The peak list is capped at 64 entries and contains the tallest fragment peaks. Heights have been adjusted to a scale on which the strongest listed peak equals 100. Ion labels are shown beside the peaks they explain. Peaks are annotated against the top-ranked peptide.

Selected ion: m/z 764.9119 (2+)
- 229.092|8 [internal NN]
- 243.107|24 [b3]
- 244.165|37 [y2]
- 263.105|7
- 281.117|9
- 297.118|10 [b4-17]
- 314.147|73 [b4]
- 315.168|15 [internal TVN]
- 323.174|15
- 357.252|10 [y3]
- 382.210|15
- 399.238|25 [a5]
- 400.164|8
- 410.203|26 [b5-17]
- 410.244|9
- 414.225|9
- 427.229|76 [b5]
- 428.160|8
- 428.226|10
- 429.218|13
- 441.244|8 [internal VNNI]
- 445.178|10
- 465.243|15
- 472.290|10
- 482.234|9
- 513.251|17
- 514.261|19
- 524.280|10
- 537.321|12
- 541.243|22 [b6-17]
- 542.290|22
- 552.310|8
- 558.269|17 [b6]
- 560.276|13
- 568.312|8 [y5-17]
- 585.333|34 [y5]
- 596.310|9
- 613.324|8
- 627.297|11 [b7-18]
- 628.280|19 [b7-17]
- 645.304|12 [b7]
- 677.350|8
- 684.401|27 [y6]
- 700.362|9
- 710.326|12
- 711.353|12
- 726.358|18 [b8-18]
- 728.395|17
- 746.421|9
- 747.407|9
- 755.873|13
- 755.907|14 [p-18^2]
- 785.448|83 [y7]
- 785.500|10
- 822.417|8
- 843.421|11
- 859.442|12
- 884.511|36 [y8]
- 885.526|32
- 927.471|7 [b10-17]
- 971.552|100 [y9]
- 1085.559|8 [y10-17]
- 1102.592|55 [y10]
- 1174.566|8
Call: NAGALMSVTVNNIPK (almost certain)
Modifications: none
Molecular formula: C65H113N19O21S
Share of listed intensity explained: 64%
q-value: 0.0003
Neutral mass: 1527.809 Da

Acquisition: The sample is from Phocaeicola dorei CL02T00C15. The sample: strain: CL02T00C15; medium: SAB+ broth. Proteins were cut into peptides with trypsin. The instrument used was timsTOF Pro.